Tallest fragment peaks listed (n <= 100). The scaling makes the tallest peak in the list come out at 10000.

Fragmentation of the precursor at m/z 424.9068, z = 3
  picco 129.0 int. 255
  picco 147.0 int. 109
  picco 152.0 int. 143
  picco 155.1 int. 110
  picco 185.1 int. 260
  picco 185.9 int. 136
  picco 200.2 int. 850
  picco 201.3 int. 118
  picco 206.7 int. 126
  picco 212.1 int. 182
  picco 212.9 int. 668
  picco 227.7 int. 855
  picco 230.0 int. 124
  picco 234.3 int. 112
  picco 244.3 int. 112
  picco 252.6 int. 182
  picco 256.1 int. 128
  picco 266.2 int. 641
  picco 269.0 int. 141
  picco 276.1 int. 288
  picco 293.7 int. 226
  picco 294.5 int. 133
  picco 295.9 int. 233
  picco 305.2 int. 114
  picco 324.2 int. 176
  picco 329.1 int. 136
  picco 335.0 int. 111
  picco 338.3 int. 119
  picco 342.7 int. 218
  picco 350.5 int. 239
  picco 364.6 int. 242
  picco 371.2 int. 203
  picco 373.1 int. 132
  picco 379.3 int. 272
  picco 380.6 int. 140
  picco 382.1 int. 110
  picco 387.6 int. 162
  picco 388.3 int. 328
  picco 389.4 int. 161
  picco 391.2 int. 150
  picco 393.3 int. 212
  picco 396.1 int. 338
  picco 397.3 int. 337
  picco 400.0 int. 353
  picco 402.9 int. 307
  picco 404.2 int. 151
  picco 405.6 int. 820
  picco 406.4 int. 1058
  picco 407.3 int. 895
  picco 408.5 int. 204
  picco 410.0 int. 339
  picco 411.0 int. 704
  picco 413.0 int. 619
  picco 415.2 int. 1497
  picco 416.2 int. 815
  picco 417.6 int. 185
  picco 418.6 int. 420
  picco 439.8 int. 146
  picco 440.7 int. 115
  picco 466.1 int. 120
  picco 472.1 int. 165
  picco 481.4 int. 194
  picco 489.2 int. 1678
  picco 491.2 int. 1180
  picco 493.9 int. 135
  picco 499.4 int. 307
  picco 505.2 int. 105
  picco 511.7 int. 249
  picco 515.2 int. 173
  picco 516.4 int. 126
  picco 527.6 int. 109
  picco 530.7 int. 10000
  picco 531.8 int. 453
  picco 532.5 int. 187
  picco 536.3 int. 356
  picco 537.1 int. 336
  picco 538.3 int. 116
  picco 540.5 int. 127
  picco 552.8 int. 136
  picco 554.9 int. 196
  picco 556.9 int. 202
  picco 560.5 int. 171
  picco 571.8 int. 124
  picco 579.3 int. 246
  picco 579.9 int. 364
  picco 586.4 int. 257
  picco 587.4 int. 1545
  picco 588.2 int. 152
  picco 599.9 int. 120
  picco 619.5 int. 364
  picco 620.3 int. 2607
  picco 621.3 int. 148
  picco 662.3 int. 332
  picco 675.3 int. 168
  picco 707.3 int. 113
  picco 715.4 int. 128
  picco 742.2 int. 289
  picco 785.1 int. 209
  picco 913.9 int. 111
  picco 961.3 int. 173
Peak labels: 185.1 is a2 | 276.1 is y2 | 499.4 is b9++ | 530.7 is y9++ | 587.4 is y10++ | 662.3 is y5
Top hit: VIVEVAKEEEK [99%]
PTMs: none | Elemental formula: C56H97N13O20 | Monoisotopic mass: 1271.6973 Da | Share of listed intensity explained: 30% | Protein: Co-chaperonin GroES (groES, A0A2T5I8C8) | Neutral mass: 1271.699 Da | Residues the ladder does not order: V3-A6, K7-E9, E10-K11

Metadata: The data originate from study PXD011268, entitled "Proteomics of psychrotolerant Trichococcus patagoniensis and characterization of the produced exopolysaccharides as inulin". The sample was prepared from Trichococcus patagoniensis. The sample: strain: DSM 18806T; material: cells; treatment: growth at 30 °C; extract: French press lysate, in-gel tryptic digest; fraction: gel slice c. The digest was prepared with trypsin. Instrument: LTQ Orbitrap (fragmentation by CID). MS2 resolution: low (0.5 m/z tolerance).